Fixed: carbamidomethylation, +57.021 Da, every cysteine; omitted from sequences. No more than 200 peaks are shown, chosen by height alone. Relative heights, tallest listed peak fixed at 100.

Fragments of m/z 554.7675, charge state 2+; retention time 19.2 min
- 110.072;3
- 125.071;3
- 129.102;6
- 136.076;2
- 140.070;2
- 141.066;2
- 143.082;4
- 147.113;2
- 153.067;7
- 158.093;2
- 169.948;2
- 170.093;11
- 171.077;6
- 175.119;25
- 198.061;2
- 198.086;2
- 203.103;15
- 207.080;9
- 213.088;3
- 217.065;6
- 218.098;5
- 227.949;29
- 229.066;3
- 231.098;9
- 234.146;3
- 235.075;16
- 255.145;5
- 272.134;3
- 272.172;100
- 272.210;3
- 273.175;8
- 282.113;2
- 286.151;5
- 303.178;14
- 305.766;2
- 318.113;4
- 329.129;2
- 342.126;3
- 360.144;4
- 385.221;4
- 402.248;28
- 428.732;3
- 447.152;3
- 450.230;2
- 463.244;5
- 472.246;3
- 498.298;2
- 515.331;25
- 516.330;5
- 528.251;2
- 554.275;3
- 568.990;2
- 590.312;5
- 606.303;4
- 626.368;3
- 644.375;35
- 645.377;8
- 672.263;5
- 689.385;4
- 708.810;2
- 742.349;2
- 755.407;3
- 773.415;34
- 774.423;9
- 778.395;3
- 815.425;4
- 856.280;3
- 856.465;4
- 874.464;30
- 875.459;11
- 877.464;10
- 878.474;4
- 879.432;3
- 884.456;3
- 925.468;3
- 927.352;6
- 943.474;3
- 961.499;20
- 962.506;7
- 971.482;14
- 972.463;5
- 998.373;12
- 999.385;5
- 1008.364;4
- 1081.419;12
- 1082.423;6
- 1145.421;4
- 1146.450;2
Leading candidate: M[+15.9949]STEEIVQR 99%
Modified residues: oxidation on M1 | Chemical formula: C44H77N13O18S | Calculated mass: 1107.5230 Da | Error: -2.3 ppm | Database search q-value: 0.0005 | Taxon: Mus musculus | Precursor neutral mass: 1107.520 Da
Peak annotations: y1 at 175.119 | y2 at 303.178 | y3 at 402.248 | y4 at 515.331 | y5 at 644.375 | y6 at 773.415 | y7 at 874.464 | y8 at 961.499 | b2 at 235.075 | y1-NH3 at 158.093 | y2-NH3 at 286.151 | y3-NH3 at 385.221 | y4-NH3 at 498.298 | y5-H2O at 626.368 | y6-H2O at 755.407 | y7-H2O at 856.465 | y7-H2O++ at 428.732 | y8-H2O++ at 472.246 | b2-CH4SO at 171.077 | b2-H2O at 217.065 | b3-H2O at 318.113 | b4-H2O at 447.152 | a2 at 207.080 | int(TE-CO) at 203.103 | int(TE-H2O) at 213.088 | int(TE) at 231.098 | int(TEE) at 360.144 | y4 13C at 516.330 | y5 13C at 645.377 | y6 13C at 774.423 | y7 13C at 875.459 | y8 13C at 962.506

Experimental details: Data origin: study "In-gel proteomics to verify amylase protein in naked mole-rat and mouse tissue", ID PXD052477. Species in the dataset: Mus musculus and Heterocephalus glaber. Enzyme used for proteolysis: trypsin. Fragmentation was carried out by HCD, with Orbitrap Exploris 480 as the instrument.